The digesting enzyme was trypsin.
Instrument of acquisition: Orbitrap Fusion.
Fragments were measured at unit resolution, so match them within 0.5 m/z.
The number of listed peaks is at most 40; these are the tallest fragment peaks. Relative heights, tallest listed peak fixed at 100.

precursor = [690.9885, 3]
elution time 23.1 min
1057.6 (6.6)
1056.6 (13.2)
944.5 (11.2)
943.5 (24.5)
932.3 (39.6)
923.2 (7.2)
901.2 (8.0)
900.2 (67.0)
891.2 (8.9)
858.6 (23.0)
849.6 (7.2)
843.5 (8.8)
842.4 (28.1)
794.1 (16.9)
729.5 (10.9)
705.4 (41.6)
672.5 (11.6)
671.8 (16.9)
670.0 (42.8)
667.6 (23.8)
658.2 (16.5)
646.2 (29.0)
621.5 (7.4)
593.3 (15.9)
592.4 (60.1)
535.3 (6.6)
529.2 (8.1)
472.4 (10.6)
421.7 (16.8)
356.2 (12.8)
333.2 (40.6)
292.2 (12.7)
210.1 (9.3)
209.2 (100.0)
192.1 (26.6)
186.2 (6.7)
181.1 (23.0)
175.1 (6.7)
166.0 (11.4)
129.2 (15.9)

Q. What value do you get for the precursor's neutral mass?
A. Neutral mass = 3 × (m/z − 1.00728) = 2069.944 Da.

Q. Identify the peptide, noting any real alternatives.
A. AHM[Oxidation]EEDTGKLTHLGSDTGR
Reliability: 99%

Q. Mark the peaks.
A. 175.1 = y1 | 333.2 = y3 | 535.3 = y5 | 592.4 = y6 | 705.4 = y7 | 842.4 = y8 | 421.7 = y8²⁺ | 943.5 = y9 | 472.4 = y9²⁺ | 1056.6 = y10 | 529.2 = y10²⁺ | 621.5 = y12²⁺ | 671.8 = y13²⁺ | 729.5 = y14²⁺ | 794.1 = y15²⁺ | 858.6 = y16²⁺ | 932.3 = y17²⁺ | 667.6 = y18³⁺ | 209.2 = b2 | 356.2 = b3 | 849.6 = y16-H2O²⁺ | 181.1 = a2 | 593.3 = y6 isotope | 843.5 = y8 isotope | 944.5 = y9 isotope | 1057.6 = y10 isotope

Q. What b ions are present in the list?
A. b2 and b3.

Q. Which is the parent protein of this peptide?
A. Aspartyl/glutamyl-tRNA(Asn/Gln) amidotransferase subunit B (gatB, A0QUX1), residues 138 to 156.

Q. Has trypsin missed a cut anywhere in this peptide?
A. 1 left uncut: after K9.